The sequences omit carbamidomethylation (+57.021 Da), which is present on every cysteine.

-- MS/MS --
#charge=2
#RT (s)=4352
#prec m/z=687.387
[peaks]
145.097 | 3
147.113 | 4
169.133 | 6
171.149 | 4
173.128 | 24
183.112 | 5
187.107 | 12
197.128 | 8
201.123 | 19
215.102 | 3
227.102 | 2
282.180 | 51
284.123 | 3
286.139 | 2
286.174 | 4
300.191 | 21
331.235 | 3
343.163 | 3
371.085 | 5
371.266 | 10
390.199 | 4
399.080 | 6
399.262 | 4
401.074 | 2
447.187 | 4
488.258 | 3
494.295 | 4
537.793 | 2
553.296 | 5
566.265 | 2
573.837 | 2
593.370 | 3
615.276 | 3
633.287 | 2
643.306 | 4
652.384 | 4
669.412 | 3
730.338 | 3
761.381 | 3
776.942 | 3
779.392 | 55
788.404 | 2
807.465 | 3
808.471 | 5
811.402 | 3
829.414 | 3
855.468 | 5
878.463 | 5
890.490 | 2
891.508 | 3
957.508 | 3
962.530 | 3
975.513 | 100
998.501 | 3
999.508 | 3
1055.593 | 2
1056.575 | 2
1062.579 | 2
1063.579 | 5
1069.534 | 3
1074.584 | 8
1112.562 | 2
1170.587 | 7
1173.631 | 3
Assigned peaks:
975.513	y9
779.392	y7
282.180	b3-H2O
173.128	a2
300.191	b3
201.123	b2
187.107	internal SV
371.266	a4
1074.584	y10
197.128	internal VP
169.133	internal VP-CO
878.463	y8
553.296	y5
183.112	b2-H2O
399.262	b4
147.113	y1
447.187	internal PEGY
390.199	y7^2+
286.174	internal SVV
643.306	internal PVPEGY
284.123	internal PEG
488.258	y9^2+
957.508	y9-H2O
761.381	y7-H2O
227.102	internal PE
537.793	y10^2+
1056.575	y10-H2O
633.287	internal PEGYSV
Matches: {"LSVVPVPEGYSVK": "99%"}
Modifications: none
Share of listed intensity explained: 76%
Bonds covered: 7 of 12
Order not shown by the fragments: L1-S2, P7-E8, G9-V12

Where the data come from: Sample origin: Homo sapiens. Recorded for this sample: strain: NB4; material: cells; medium: RPMI-1640; method: label-free nanoLC-MS/MS, Q Exactive, Top10 HCD. Tandem mass spectra were obtained by HCD.